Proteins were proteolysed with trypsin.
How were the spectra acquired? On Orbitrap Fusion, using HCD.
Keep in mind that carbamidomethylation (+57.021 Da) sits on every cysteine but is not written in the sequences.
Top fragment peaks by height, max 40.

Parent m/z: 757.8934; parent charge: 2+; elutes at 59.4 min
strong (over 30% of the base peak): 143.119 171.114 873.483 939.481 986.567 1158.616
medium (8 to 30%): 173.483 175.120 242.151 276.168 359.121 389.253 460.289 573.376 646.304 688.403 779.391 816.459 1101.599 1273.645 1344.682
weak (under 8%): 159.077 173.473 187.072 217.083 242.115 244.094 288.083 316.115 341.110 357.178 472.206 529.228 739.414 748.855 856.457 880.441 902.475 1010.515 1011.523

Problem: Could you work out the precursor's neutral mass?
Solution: 1513.772 Da, which is the difference m/z − 1.00728 multiplied by 2.

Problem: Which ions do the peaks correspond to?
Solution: 175.12 y1 +R | 276.17 y2 +T | 389.25 y3 +L | 460.29 y4 +A | 573.38 y5 +L | 688.40 y6 +D | 816.46 y7 +Q | 873.48 y8 +G | 986.57 y9 +L | 1101.60 y10 +D | 1158.62 y11 +G | 1273.65 y12 +D | 1344.68 y13 +A | 171.11 b2 +AV | 242.15 b3 +A | 357.18 b4 +D | 529.23 b6 +GD | 856.46 y8-NH3 | 143.12 a2 | 159.08 internal AD-CO | 187.07 internal AD | 244.09 internal QD | 288.08 internal DGD | 359.12 internal ADGD

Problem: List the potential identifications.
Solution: AVADGDLGQDLALTR
Probability: 99%
Other contenders: none close

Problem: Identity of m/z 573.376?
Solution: The peak at m/z 573.376 is the ion y5, which here means the last 5 residues (LALTR), charge 1+.

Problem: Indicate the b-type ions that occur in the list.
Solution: b2, b3, b4 and b6.